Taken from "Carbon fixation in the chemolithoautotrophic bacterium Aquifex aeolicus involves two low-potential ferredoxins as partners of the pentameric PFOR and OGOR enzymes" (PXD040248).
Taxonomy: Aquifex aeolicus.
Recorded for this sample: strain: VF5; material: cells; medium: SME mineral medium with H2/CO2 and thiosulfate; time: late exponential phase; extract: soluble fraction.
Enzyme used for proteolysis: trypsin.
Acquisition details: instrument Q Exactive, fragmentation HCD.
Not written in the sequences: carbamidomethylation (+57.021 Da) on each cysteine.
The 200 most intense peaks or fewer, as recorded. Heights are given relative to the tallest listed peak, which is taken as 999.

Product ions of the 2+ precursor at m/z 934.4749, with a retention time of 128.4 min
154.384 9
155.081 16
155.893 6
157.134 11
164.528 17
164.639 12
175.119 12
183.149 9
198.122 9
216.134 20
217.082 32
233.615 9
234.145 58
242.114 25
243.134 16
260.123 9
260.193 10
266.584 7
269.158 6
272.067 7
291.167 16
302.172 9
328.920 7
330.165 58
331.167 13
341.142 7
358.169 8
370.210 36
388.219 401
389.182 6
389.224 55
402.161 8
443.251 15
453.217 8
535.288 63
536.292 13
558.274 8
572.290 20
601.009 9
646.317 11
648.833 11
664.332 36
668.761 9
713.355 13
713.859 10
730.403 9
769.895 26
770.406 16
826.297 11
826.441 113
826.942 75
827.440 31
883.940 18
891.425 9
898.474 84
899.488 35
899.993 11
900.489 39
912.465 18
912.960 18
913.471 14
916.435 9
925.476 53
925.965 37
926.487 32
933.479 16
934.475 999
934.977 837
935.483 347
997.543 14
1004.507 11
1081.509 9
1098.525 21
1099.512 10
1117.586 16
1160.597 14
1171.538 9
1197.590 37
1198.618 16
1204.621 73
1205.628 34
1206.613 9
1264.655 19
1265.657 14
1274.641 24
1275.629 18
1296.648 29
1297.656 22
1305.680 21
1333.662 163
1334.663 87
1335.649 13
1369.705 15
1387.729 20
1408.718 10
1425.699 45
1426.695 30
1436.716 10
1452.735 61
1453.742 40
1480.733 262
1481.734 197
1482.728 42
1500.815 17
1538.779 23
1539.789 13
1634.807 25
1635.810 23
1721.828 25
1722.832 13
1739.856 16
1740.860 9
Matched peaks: 234.145: y2, 291.167: y3, 388.219: y4, 535.288: y5, 664.332: y6, 1098.525: y9, 1197.590: y10, 1296.648: y11, 648.833: y11^2, 1425.699: y12, 713.355: y12^2, 1538.779: y13, 769.895: y13^2, 826.441: y14^2, 217.082: b2, 330.165: b3, 443.251: b4, 572.290: b5, 1204.621: b10, 1333.662: b11, 1480.733: b12, 1634.807: b14, 1721.828: b15, 216.134: y2-H2O, 370.210: y4-H2O, 646.317: y6-H2O, 302.172: a3, 1452.735: a12, 925.476: precursor-H2O^2, 925.965: precursor-NH3^2, 934.475: precursor^2, 155.081: int(PG), 242.114: int(PGS), 243.134: int(LE), 389.182: int(FPGS), 331.167: b3+i, 389.224: y4+i, 536.292: y5+i, 713.859: y12^2+i, 826.942: y14^2+i, 827.440: y14^2+2i, 934.977: precursor^2+i, 935.483: precursor^2+2i, 1205.628: b10+i, 1297.656: y11+i, 1334.663: b11+i, 1426.695: y12+i, 1453.742: a12+i, 1481.734: b12+i, 1482.728: b12+2i, 1539.789: y13+i, 1635.810: b14+i, 1722.832: b15+i
Rank 1: TDLLEVVRYDEFPGSK
How sure: 0.99
Mods: none
Calculated mass: 1866.9363 Da
Mass error: -0.6 ppm
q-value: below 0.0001
Source protein: Glutamate synthase [NADPH] large chain (gltB, O67512)
Protein's organism: Aquifex aeolicus
Stretches of unproven order: T1-D2, R8-D10